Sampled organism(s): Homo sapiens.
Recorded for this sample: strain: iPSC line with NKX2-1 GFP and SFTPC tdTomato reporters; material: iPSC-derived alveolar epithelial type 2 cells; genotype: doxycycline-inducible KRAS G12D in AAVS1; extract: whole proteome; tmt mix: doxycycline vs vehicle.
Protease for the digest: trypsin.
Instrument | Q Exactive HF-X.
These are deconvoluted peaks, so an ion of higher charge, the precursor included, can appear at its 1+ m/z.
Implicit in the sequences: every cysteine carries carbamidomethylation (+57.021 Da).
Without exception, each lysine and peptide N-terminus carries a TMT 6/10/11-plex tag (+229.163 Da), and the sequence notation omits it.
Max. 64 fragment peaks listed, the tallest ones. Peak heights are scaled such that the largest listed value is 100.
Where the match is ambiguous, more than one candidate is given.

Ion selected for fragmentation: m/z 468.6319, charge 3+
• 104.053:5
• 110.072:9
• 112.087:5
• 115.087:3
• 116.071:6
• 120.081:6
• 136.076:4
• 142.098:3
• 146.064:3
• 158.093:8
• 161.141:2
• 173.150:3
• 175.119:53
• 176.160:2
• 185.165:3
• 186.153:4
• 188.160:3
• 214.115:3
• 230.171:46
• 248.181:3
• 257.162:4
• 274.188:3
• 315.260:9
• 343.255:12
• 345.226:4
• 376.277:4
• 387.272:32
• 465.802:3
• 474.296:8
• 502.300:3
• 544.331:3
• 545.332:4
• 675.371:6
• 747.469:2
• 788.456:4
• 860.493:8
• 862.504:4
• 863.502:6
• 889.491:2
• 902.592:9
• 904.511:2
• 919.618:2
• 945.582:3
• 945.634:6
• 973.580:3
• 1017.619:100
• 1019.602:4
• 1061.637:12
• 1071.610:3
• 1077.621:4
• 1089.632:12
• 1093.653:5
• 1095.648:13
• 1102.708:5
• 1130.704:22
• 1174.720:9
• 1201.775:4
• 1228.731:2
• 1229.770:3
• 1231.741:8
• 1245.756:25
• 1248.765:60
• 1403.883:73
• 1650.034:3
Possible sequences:
* IMAKDLVR, 0.99
Modified residues: only the fixed ones; Chemical formula: C57[13C]8H116N14[15N]2O15S; Monoisotopic mass: 1402.8736 Da; Intensity explained: 63%; Cleavages seen: 7 of 7; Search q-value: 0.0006; Observed mass: 1402.874 Da
Fragment ions:
104.05: imm(M)
112.09: imm(R-NH3)
158.09: y1-NH3
175.12: y1
230.17: cleaved tag
257.16: y2-NH3
274.19: y2
315.26: a1
343.26: b1
387.27: y3
465.80: y6++
474.30: b2
502.30: y4
544.33: internal AKD
545.33: b3
675.37: internal MAKD
902.59: b4
1017.62: b5
1061.64: y7
1102.71: a6
1130.70: b6
1201.78: a7
1229.77: b7
1403.88: prec